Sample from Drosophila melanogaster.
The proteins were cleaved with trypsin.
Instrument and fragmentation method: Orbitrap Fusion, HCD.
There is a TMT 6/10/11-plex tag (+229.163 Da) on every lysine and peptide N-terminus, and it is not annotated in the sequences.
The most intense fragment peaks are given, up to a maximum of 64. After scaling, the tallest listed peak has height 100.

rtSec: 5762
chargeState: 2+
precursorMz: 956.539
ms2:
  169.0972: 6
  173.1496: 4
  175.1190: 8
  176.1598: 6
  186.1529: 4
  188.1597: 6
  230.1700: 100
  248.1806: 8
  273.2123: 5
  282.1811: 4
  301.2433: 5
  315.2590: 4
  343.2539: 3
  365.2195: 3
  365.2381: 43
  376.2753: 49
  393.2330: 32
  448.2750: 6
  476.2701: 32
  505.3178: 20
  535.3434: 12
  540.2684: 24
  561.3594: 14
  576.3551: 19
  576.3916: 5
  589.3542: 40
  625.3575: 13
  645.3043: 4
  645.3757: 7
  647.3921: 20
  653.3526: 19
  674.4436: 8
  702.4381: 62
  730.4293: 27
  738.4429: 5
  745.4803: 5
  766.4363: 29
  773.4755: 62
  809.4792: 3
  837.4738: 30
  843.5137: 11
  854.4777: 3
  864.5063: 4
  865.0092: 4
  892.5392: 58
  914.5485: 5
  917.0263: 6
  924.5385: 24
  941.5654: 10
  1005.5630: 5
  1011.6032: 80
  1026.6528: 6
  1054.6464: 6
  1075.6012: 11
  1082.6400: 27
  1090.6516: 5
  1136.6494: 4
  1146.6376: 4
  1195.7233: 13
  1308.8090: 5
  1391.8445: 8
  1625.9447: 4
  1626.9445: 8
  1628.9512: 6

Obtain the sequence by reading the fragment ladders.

The precursor m/z of 956.539 at charge 2+ translates to a neutral mass of 1911.063 Da.

y ladder from the C-terminus, baseline water + proton = 19.018:
y1 376.2753: +357.2575 = K(+229.16)
y2 505.3178: +129.0425 = E
y3 576.3551: +71.0373 = A
y4 647.3921: +71.0370 = A
y 1075.6012: +428.2091 = an unread stretch
y 1146.6376: +71.0364 = A
MH+ minus the last y ion: 765.43 = an unread stretch

Series: b; read from: N-terminus; start: a proton (1.007):
b1 393.2330: +392.2257 = Y with the terminal +229.16
b2 540.2684: +147.0354 = M(+15.99)
b3 653.3526: +113.0842 = L/I
b4 766.4363: +113.0837 = L/I
b5 837.4738: +71.0375 = A
b7 1005.5630: +168.0892 = possibly A + P (order not shown)

From b 1005.5630, y 647.3921 and the neutral mass: 260.12 = possibly L/I + M(+15.99), or P + Y (order not shown)

Combined: YM[+15.9949]LLA[gap 168.0892][gap 260.12]AAEK. These steps give only the mass of each gap. L stands for leucine or isoleucine, which have the same mass.

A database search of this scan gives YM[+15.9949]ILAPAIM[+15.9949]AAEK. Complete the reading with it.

168.0892 = PA (calculated 168.090)
260.12 = IM[+15.9949] (calculated 260.119)
The peptide's calculated mass is 1911.062 Da.

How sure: almost certain, 99%
Fragment matches:
- 230.17: cleaved tag
- 282.18: int. LAP
- 365.24: a1
- 376.28: y1
- 393.23: b1
- 476.27: b2-CH4SO
- 505.32: y2
- 540.27: b2
- 576.36: y3
- 589.35: b3-CH4SO
- 625.36: a3
- 647.39: y4
- 653.35: b3
- 702.44: b4-CH4SO
- 730.43: y5-CH4SO
- 738.44: a4
- 766.44: b4
- 773.48: b5-CH4SO
- 809.48: a5
- 837.47: b5
- 843.51: y6-CH4SO
- 914.55: y7-CH4SO
- 924.54: p-CH4SO^2
- 941.57: b7-CH4SO
- 1005.56: b7
- 1011.60: y8-CH4SO
- 1054.65: b8-CH4SO
- 1075.60: y8
- 1082.64: y9-CH4SO
- 1146.64: y9
- 1195.72: y10-CH4SO
- 1308.81: y11-CH4SO